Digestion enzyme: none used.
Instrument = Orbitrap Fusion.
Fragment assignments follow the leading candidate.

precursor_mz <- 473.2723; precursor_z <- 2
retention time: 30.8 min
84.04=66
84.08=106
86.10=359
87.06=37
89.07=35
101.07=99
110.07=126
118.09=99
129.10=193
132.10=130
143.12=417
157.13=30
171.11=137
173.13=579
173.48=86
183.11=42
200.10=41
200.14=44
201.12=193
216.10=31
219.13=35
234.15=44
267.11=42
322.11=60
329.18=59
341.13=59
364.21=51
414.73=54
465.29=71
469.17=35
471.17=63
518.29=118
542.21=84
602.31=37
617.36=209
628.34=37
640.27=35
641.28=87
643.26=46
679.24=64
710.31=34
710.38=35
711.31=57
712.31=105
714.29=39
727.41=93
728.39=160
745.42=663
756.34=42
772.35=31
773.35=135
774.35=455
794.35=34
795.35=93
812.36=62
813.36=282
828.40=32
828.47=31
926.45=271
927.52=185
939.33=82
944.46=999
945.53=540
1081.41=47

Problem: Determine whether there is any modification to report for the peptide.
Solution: Nope.

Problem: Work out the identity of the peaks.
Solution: 118.09 is y1, 219.13 is y2, 518.29 is y5, 617.36 is y6, 745.42 is y7, 201.12 is b2, 329.18 is b3, 727.41 is b7, 364.21 is b7^2+, 414.73 is b8^2+, 728.39 is y7-NH3, 183.11 is b2-H2O, 710.38 is b7-NH3, 173.13 is a2, 945.53 is precursor, 84.04 is immonium Q-NH3, 84.08 is immonium K-NH3, 86.10 is immonium L/I, 87.06 is immonium N, 101.07 is immonium Q

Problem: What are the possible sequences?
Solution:
- SLQVKGNTV, secure, 99%

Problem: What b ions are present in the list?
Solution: b2, b3, b7 and b8.